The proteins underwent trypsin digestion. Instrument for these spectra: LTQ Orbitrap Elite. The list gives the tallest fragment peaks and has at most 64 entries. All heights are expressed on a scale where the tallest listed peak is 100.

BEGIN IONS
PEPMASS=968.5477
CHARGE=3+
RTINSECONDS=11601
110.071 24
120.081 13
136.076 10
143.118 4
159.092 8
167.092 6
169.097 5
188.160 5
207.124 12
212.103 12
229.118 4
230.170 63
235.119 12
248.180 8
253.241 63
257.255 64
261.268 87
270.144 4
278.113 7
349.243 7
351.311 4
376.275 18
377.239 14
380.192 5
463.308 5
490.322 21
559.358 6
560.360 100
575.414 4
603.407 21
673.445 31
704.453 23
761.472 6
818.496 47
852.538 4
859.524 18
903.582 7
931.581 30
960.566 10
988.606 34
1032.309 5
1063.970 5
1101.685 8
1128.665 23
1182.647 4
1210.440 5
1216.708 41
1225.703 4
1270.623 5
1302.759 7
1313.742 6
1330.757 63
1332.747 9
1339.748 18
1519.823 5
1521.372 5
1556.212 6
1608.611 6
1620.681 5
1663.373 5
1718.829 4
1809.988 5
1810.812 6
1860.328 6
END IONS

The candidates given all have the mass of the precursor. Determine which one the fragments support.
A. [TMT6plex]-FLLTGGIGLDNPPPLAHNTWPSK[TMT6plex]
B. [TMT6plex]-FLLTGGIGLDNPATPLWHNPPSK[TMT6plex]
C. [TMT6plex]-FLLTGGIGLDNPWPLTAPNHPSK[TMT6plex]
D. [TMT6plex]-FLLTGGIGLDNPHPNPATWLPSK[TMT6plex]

Answer D: [TMT6plex]-FLLTGGIGLDNPHPNPATWLPSK[TMT6plex]. The counts of b and y ions that match are 14 for A, 14 for B, 14 for C and 19 for D.

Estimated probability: 99%
Explained peaks:
110.071,H immonium
120.081,F immonium
159.092,W immonium
169.097,internal PA
207.124,internal PH-CO
212.103,internal NP
229.118,internal LD
230.170,intact tag
235.119,internal PH
270.144,internal PAT
349.243,a1+
376.275,y1+
377.239,b1+
380.192,internal PNPA
463.308,y2+
490.322,b2+
560.360,y3+
575.414,a3+
603.407,b3+
673.445,y4+
704.453,b4+
761.472,b5+
818.496,b6+
859.524,y5+
903.582,a7+
931.581,b7+
960.566,y6+
988.606,b8+
1101.685,b9+
1128.665,y8+
1216.708,b10+
1302.759,a11+
1313.742,b11-NH3+
1330.757,b11+
1339.748,y10+